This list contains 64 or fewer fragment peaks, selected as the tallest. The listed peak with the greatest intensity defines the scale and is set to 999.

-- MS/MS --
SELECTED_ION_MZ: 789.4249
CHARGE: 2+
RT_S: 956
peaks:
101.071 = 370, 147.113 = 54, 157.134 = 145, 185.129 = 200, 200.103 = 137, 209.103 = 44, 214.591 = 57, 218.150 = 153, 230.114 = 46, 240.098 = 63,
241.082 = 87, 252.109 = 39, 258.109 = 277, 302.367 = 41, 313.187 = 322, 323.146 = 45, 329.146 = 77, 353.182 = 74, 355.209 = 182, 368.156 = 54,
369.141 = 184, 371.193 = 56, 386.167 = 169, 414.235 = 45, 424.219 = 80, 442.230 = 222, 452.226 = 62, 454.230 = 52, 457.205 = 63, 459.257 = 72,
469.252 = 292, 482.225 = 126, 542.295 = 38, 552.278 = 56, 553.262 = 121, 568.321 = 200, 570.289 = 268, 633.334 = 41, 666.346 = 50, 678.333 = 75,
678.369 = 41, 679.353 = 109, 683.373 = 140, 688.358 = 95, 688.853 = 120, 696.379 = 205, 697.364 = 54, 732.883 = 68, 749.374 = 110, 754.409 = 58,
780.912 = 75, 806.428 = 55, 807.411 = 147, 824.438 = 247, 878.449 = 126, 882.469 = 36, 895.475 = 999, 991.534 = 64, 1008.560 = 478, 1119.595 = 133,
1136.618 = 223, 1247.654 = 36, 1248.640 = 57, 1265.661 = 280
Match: LAQEQIAQQVNHAK
Reliability: 0.99
Not ruled out: -
Chemical formula: C67H112N22O22
Calculated mass: 1576.8322 Da
Error: +2.0 ppm
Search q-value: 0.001
Protein match: ATP synthase subunit b (atpF, Q5ZR97)
Residues: 104-117
Explained peaks:
mz,ion
101.071,imm(Q)
147.113,y1
157.134,a2
185.129,b2
200.103,internal AQ
209.103,internal HA
218.150,y2
230.114,internal QE-CO
240.098,internal QE-H2O
252.109,internal NH
258.109,internal QE
313.187,b3
323.146,internal NHA
329.146,internal AQE
353.182,internal EQI-H2O
355.209,y3
368.156,internal QEQ-H2O
371.193,internal EQI
386.167,internal QEQ
414.235,a4
424.219,b4-H2O
442.230,b4
452.226,y4-NH3
457.205,internal AQEQ
469.252,y4
542.295,a5
552.278,b5-H2O
553.262,b5-NH3
568.321,y5
570.289,b5
633.334,y11^2+
666.346,b6-NH3
679.353,y6-NH3
683.373,b6
688.358,y12-H2O^2+
688.853,y12-NH3^2+
696.379,y6
697.364,y12^2+
732.883,y13^2+
754.409,b7
780.912,parent-NH3^2+
807.411,y7-NH3
824.438,y7
878.449,y8-NH3
882.469,b8
895.475,y8
991.534,y9-NH3
1008.560,y9
1119.595,y10-NH3
1136.618,y10
1247.654,y11-H2O
1248.640,y11-NH3
1265.661,y11

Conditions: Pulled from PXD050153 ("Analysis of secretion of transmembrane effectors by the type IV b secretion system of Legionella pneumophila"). Sample origin: Legionella pneumophila. The protease used was trypsin. Setup: Q Exactive, HCD.